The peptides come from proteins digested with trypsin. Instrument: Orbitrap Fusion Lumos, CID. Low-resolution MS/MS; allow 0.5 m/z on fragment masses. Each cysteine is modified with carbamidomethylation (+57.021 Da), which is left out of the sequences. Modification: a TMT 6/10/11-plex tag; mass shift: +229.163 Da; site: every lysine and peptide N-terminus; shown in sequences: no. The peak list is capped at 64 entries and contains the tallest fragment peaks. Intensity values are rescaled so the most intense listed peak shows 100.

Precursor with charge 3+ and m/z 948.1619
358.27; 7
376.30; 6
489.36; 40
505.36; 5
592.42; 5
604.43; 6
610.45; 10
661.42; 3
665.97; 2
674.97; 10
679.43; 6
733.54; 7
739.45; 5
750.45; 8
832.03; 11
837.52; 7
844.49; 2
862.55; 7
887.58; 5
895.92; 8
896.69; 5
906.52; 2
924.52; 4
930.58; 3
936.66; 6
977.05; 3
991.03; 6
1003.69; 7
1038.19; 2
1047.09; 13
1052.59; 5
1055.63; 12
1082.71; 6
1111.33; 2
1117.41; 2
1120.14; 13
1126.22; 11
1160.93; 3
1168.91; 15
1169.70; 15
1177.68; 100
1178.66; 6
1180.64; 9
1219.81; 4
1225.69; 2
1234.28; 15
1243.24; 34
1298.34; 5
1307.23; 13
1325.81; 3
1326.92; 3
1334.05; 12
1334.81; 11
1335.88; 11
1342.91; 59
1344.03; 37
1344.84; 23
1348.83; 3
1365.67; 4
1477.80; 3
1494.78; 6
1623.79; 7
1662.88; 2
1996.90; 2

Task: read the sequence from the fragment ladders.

The precursor at m/z 948.1619, charge 3+, has a neutral mass of 2841.464 Da.

The y series is read from the C-terminus and starts from water plus a proton (19.018):
y1 376.30: +357.28 = K(+229.16)
y2 489.36: +113.06 = L/I
y3 604.43: +115.07 = D
y4 733.54: +129.11 = E
y5 862.55: +129.01 = E
y6 1219.81: +357.26 = K(+229.16)
y7 1348.83: +129.02 = E
y(n) 1662.88: +314.05 = possibly Q + W (order not shown)
Gap between the last y ion and the whole peptide (MH+): 1179.59 = an unread stretch

b series | from N-terminus | start H+ (1.007):
b2 505.36: +504.35 = possibly C(+57.02) + D, or F + Q, or M(+15.99) + Q, after taking off the terminal +229.16 (order not shown)
b3 592.42: +87.06 = S
b4 679.43: +87.01 = S
b5 750.45: +71.02 = A
b6 837.52: +87.07 = S
b7 924.52: +87.00 = S
b8 1052.59: +128.07 = Q
b9 1180.64: +128.05 = Q
b11 1365.67: +185.03 = possibly A + N, or G + Q (order not shown)
b12 1494.78: +129.11 = E
b13 1623.79: +129.01 = E

So far the sequence reads [gap 504.35]SSASSQQ[gap 185.03]EEKEEDLK, with masses in place of the unread parts. L stands for leucine or isoleucine, which have the same mass.

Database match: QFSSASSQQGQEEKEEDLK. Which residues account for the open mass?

504.35: (+229.16)-QF, 504.290 by calculation
185.03: GQ, 185.080 by calculation
Peptide mass: 2841.460 Da (calculated).

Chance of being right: 0.99
Identified fragments:
m/z 376.30: y1
m/z 489.36: y2
m/z 505.36: b2
m/z 592.42: b3
m/z 604.43: y3
m/z 610.45: y6²⁺ or b10-H2O²⁺
m/z 661.42: b4-H2O
m/z 679.43: b4
m/z 733.54: y4
m/z 750.45: b5
m/z 832.03: y10²⁺
m/z 837.52: b6
m/z 844.49: y5-H2O
m/z 862.55: y5
m/z 895.92: y11²⁺
m/z 906.52: b7-H2O
m/z 924.52: b7
m/z 991.03: b14²⁺
m/z 1003.69: y13²⁺
m/z 1038.19: y14-H2O²⁺
m/z 1052.59: b8
m/z 1055.63: b15²⁺
m/z 1082.71: y15²⁺
m/z 1120.14: b16²⁺
m/z 1126.22: y16²⁺
m/z 1169.70: y17²⁺
m/z 1177.68: b17²⁺
m/z 1180.64: b9
m/z 1219.81: y6
m/z 1234.28: b18²⁺ or y18-H2O²⁺
m/z 1243.24: y18²⁺
m/z 1348.83: y7
m/z 1365.67: b11
m/z 1494.78: b12
m/z 1623.79: b13
m/z 1662.88: y10